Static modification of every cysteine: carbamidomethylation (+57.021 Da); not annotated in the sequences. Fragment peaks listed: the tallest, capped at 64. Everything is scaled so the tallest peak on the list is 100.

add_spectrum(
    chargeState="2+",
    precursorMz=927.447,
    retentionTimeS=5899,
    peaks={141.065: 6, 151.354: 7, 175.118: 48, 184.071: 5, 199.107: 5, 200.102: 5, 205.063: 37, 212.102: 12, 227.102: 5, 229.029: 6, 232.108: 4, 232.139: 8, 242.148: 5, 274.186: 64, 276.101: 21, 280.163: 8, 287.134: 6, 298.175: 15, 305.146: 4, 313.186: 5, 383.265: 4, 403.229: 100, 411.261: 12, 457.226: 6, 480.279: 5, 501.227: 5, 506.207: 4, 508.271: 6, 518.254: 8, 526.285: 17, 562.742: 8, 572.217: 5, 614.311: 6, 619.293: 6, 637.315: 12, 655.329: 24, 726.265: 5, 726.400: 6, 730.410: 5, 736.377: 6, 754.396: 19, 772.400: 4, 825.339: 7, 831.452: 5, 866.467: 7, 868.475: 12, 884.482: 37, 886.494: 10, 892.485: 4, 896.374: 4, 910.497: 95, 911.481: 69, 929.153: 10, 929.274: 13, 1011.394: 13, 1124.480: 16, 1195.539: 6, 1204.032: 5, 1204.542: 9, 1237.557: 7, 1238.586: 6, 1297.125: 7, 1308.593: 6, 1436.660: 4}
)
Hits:
* SNHEEEVADLLAQIQAS (highly likely)
Modified residues: none
Molecular formula: C77H124N22O31
Bonds covered: 9 of 16
Species: Homo sapiens
Measured neutral mass: 1852.879 Da
Fragment annotation:
b2-H2O: 184.071
y3-H2O: 287.134
y3: 305.146
b9²⁺: 506.207
b10²⁺: 562.742
b11²⁺: 619.293
b6: 726.265
y7: 730.410
b7: 825.339
b8: 896.374
b9: 1011.394
b10: 1124.480
b11: 1237.557
b12: 1308.593
b13: 1436.660

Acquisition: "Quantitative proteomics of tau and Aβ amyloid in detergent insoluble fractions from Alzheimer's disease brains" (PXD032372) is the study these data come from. Organism(s): Homo sapiens. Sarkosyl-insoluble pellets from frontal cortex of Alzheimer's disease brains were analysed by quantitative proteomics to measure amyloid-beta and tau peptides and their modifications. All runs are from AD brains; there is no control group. Sample details: material: frontal cortex; clinical group: Alzheimer's disease. Protease: trypsin. Precursors were fragmented using HCD; instrument: Orbitrap Eclipse.